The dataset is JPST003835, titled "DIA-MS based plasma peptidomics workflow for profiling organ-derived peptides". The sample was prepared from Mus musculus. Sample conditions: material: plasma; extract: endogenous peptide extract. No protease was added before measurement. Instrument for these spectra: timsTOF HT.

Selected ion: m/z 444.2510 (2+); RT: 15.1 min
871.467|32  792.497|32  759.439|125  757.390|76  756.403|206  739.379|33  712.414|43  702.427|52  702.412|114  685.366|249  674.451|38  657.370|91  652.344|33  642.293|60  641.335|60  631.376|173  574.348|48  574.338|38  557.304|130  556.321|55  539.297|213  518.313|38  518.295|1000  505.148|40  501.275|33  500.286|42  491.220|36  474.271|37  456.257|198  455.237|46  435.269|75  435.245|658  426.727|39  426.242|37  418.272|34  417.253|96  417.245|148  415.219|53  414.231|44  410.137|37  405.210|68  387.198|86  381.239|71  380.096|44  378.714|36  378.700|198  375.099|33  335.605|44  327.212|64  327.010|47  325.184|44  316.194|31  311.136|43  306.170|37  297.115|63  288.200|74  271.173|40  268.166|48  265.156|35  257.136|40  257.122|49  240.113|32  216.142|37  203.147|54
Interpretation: QGAITERL (confidence 99%)
Mods: none; Elemental formula: C37H66N12O13; Theoretical neutral mass: 886.4872 Da; Explained intensity: 52%; Backbone bonds with an ion: 7 of 7; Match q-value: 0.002; Protein match: Receptor expression-enhancing protein 3 (Reep3, Q99KK1); Residues: 141-148; Residues the ladder does not order: none
Fragment matches:
- 518.295: y4
- 435.245: parent-H2O++
- 756.403: b7
- 378.700: b7++
- 631.376: y5
- 417.245: y3
- 759.439: y7
- 702.412: y6
- 387.198: internal TER
- 288.200: y2
- 415.219: internal AITE
- 257.122: b3
- 500.286: y4-H2O
- 271.173: y2-NH3
- 501.275: y4-NH3
- 739.379: b7-NH3
- 316.194: y5++